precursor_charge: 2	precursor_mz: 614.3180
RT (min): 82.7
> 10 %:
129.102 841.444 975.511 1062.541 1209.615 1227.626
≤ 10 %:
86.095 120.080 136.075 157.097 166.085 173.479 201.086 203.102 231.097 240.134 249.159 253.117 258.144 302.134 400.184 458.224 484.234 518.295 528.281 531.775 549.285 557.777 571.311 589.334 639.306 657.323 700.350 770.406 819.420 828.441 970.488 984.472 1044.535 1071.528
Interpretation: GVTEAIEKFSF
Reliability: 99%
Mods: none
Monoisotopic mass: 1226.6183 Da
Mass error: +2.6 ppm
Intensity explained: 89%
Backbone bonds with an ion: 9 of 10
Protein: CLIP-associating protein 1 (CLASP1, Q7Z460)
Organism: Homo sapiens
Precursor neutral mass: 1226.621 Da
Fragment annotation: 86.10 is imm(L/I) | 120.08 is imm(F) | 129.10 is a2 | 157.10 is b2 | 166.09 is y1 | 201.09 is int EA | 203.10 is int TE-CO | 231.10 is int TE | 240.13 is b3-H2O | 253.12 is y2 | 258.14 is b3 | 302.13 is int TEA | 400.18 is y3 | 458.22 is b5 | 518.30 is int IEKF | 528.28 is y4 | 531.78 is b10++ | 571.31 is b6 | 639.31 is y5-H2O | 657.32 is y5 | 700.35 is b7 | 770.41 is y6 | 828.44 is b8 | 841.44 is y7 | 970.49 is y8 | 975.51 is b9 | 1044.54 is b10-H2O | 1062.54 is b10 | 1071.53 is y9 | 1227.63 is prec

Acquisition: Source species: Homo sapiens. Note that the peptides were measured with no protease digestion. Measured on Orbitrap Fusion.